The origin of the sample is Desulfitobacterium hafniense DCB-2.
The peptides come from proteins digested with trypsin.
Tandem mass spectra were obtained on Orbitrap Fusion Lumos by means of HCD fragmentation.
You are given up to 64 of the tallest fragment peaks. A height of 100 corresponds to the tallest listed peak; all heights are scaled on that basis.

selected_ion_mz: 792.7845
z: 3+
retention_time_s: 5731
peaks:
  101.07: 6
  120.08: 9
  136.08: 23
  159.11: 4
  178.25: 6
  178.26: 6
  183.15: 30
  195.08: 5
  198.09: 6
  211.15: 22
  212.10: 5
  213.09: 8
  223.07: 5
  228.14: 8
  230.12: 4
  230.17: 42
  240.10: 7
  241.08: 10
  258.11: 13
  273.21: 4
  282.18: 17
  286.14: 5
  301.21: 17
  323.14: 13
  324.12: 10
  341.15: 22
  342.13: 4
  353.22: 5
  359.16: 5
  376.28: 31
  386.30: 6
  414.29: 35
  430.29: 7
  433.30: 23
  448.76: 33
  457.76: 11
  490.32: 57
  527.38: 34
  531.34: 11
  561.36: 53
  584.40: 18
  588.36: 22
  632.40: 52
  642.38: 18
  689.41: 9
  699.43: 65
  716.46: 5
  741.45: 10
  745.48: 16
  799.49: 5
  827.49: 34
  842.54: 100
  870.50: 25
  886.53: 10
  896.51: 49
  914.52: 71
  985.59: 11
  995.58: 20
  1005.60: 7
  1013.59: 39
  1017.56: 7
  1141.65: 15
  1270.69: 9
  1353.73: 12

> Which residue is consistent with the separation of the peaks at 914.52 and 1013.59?
The gap comes to 99.07. The residue that fits is valine (V), residue mass 99.07.

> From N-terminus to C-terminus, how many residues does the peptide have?
It has 19 residues.

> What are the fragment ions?
- 101.07: immonium Q
- 136.08: immonium Y
- 183.15: internal PL-CO
- 211.15: internal PL
- 228.14: internal VQ
- 230.12: internal QE-CO
- 230.17: tag ion
- 240.10: internal QE-H2O
- 258.11: internal QE
- 273.21: a1
- 282.18: internal PLA
- 286.14: internal LGD
- 301.21: b1
- 341.15: internal QET-H2O
- 353.22: internal PLAA
- 359.16: internal QET
- 376.28: y1
- 386.30: a2
- 414.29: b2
- 433.30: y2
- 490.32: y3
- 527.38: b3
- 561.36: y4
- 584.40: b4
- 632.40: y5
- 699.43: b5
- 745.48: y6
- 799.49: a6
- 827.49: b6
- 842.54: y7
- 886.53: a7
- 896.51: b7-H2O
- 914.52: b7
- 985.59: a8
- 995.58: b8-H2O
- 1005.60: y8
- 1013.59: b8
- 1141.65: b9
- 1270.69: b10
- 1353.73: b11-H2O

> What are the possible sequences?
* [+229.1629]-AILGDQSVQETYPLAAGGK[+229.1629] - 0.99

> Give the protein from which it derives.
Uncharacterized protein (Dhaf_0623, B8FV43), residues 217 to 235.

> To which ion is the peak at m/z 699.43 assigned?
mz=699.43; ion=b5; description=the first 5 residues (AILGD), charge 1+